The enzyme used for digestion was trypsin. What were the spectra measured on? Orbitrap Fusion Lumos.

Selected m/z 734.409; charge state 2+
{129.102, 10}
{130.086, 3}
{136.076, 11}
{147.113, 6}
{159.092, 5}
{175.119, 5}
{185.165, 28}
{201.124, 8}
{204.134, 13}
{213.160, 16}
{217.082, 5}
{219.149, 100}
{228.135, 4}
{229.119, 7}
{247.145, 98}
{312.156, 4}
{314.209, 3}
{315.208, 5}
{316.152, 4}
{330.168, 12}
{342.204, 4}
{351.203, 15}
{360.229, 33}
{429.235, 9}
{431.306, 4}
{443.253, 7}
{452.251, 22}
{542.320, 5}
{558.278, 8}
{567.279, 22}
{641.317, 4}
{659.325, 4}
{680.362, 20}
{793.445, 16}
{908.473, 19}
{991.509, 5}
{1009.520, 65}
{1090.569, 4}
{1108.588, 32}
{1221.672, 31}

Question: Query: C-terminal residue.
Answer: K, lysine.

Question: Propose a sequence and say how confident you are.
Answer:
1. FVLVTDILDTFGK, confident, 99%

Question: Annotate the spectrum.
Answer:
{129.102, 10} [y1-H2O]
{130.086, 3} [y1-NH3]
{136.076, 11} [unassigned]
{147.113, 6} [y1]
{159.092, 5} [unassigned]
{175.119, 5} [unassigned]
{185.165, 28} [int VL-CO]
{201.124, 8} [int VT]
{204.134, 13} [y2]
{213.160, 16} [int VL]
{217.082, 5} [int TD]
{219.149, 100} [a2]
{228.135, 4} [unassigned]
{229.119, 7} [int DI]
{247.145, 98} [b2]
{312.156, 4} [int TDI-H2O]
{314.209, 3} [int LVT]
{315.208, 5} [unassigned]
{316.152, 4} [int VTD]
{330.168, 12} [int TDI]
{342.204, 4} [int DIL]
{351.203, 15} [y3]
{360.229, 33} [b3]
{429.235, 9} [int LVTD]
{431.306, 4} [unassigned]
{443.253, 7} [int TDIL]
{452.251, 22} [y4]
{542.320, 5} [unassigned]
{558.278, 8} [unassigned]
{567.279, 22} [y5]
{641.317, 4} [unassigned]
{659.325, 4} [unassigned]
{680.362, 20} [y6]
{793.445, 16} [y7]
{908.473, 19} [y8]
{991.509, 5} [y9-H2O]
{1009.520, 65} [y9]
{1090.569, 4} [y10-H2O]
{1108.588, 32} [y10]
{1221.672, 31} [y11]

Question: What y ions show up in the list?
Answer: y1, y2, y3, y4, y5, y6, y7, y8, y9, y10 and y11.

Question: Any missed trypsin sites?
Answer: No.